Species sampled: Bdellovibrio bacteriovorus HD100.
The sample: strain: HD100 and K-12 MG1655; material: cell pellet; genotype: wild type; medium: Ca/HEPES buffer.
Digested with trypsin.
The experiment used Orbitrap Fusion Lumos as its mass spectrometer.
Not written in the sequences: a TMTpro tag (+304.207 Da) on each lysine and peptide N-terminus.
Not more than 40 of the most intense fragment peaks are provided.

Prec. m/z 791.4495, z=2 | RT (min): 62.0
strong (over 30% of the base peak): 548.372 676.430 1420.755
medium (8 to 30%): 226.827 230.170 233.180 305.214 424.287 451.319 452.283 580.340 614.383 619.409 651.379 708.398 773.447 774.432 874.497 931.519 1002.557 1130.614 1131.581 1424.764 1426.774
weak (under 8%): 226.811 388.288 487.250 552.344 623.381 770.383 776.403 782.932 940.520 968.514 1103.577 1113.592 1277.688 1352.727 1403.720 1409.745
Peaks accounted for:
931.519: y5
580.340: b2
451.319: y1
452.283: b1
651.379: b3
874.497: y4
1002.557: y6
708.398: b4
614.383: y2
305.214: tag ion
424.287: a1
1131.581: b7
1130.614: y7
968.514: b6
940.520: a6
1113.592: y7-NH3
1103.577: a7
552.344: a2
623.381: a3
782.932: parent-NH3²⁺
Proposed peptide: FQAGPYYK
Confidence in the match: 99%
Chemical formula: C64[13C]14H114N12[15N]4O18
Monoisotopic mass: 1580.8848 Da
Error: -0.2 ppm
Share of listed intensity explained: 45%
Species: Bdellovibrio bacteriovorus
Measured neutral mass: 1580.884 Da